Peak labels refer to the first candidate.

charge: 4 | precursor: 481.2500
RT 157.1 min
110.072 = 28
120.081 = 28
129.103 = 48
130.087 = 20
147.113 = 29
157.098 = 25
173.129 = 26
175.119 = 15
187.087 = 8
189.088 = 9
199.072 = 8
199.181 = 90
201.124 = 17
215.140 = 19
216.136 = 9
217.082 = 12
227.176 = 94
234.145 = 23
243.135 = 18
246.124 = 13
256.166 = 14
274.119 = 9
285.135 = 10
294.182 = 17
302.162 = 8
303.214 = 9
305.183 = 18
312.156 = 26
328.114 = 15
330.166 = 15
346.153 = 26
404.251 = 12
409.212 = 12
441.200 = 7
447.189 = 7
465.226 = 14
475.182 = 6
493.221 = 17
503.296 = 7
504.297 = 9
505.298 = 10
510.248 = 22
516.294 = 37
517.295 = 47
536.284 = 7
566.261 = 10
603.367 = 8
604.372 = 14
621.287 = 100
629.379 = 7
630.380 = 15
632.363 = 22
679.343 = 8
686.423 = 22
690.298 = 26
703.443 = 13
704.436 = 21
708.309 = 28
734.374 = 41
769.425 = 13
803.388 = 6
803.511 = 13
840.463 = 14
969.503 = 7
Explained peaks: 110.072 is imm(H), 120.081 is imm(F), 129.103 is y1-H2O, 130.087 is y1-NH3, 147.113 is y1, 216.136 is y2-H2O, 234.145 is y2, 305.183 is y3, 346.153 is b3-H2O, 404.251 is y4, 493.221 is b4-H2O, 510.248 is internal-PHFQ, 632.363 is y6, 708.309 is b6-H2O, 769.425 is y7, 840.463 is y8, 969.503 is y9
Suggested sequence: EPHFQSLLEAHDIVASK with an M+1 precursor
Confidence: 90%
Modified residues: none; Formula: C86H133N23O27; Backbone bonds with an ion: 8 of 16; From protein: Protein PALS2 (PALS2, Q9NZW5); Residues: 86-102; Species: Homo sapiens; Observed mass: 1920.971 Da (M+1 peak); Order taken from the database: E1-L8, D12-I13

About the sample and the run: Species sampled: Homo sapiens. Proteins were digested with trypsin. Ion dissociation was performed by HCD.